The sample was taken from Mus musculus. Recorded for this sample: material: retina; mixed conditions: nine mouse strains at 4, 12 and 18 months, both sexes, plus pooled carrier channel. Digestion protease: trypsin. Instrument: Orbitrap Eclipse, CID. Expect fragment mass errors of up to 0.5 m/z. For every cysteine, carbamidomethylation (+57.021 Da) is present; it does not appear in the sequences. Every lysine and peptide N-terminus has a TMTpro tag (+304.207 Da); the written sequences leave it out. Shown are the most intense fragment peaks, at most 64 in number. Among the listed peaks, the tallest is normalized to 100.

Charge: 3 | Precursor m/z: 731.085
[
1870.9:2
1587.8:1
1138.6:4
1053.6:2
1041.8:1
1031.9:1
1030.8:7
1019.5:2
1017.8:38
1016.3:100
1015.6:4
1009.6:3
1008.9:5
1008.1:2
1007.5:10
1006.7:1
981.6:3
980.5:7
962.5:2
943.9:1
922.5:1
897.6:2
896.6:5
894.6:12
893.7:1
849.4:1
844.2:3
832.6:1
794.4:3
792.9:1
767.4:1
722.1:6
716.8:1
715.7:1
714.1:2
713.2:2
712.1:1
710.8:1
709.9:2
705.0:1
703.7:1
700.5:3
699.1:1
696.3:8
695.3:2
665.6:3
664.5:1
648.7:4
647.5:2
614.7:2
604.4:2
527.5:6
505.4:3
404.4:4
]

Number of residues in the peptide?
13 residues long.

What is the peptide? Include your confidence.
{"VTVYELENFQGKR": 0.99}

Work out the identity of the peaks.
ion	m/z
y12++	894.6
y6++	527.5
b5	896.6
b7	1138.6
y8++	648.7
b1	404.4
y11++	844.2
b9++	700.5
b2	505.4
y10++	794.4
b6	1009.6
y9++	713.2
b5 isotope	897.6

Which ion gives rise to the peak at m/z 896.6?
Ion b5 is the peak at m/z 896.6: the first 5 residues (VTVYE), charge 1+.

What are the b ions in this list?
b1, b2, b5, b6, b7 and b9.

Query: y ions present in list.
y6, y8, y9, y10, y11 and y12.

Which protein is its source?
Beta-crystallin B3 (Crybb3, Q9JJU9), residues 26 to 38.